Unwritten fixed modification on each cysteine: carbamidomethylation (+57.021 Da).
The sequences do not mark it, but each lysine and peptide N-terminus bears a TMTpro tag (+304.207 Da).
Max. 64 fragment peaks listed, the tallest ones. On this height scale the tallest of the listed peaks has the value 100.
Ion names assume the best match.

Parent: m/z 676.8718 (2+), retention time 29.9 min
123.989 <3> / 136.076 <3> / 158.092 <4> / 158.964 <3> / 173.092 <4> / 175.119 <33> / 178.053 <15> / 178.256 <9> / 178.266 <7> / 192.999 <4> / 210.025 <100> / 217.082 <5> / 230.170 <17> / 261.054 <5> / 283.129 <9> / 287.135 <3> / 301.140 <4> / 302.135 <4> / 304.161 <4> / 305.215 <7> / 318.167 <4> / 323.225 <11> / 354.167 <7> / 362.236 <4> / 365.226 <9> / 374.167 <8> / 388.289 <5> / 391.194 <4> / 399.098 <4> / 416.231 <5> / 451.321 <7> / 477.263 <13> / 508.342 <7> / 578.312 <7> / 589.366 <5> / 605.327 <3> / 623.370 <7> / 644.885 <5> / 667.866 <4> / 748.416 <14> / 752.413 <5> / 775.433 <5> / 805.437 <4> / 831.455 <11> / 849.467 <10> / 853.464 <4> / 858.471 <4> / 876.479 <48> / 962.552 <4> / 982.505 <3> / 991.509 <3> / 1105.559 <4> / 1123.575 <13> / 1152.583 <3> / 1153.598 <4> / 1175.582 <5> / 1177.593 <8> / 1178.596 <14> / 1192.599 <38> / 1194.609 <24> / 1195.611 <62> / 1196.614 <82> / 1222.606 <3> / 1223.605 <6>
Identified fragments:
y1+ +R: 175.119
y2+ +E: 304.161
y3+ +S: 391.194
y5+ +TL: 605.327
y7+ +VA: 775.433
y8+ +T: 876.479
y9+ +D: 991.509
b1+ +G: 362.236
b2+ +D: 477.263
b3+ +T: 578.312
b5+ +VA: 748.416
b6+ +T: 849.467
b7+ +L: 962.552
y1-NH3+: 158.092
y2-NH3+: 287.135
y3-NH3+: 374.167
y8-H2O+: 858.471
b6-H2O+: 831.455
parent-H2O++: 667.866
tag ion: 305.215
Putative peptide: GDTVATLSER
Est. probability: 0.99
PTMs: only the fixed ones
Mass error: +1.7 ppm
Explained intensity: 26%
Cleavages seen: 8 of 9
Protein match: Trifunctional purine biosynthetic protein adenosine-3 (Gart, Q64737)
Protein positions: 966-975
Neutral mass: 1351.729 Da
Order not shown by the fragments: V4-A5

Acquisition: The analysed material came from Mus musculus. The digesting enzyme was trypsin. The fragmentation method was HCD, and the measurements were made on Orbitrap Fusion Lumos.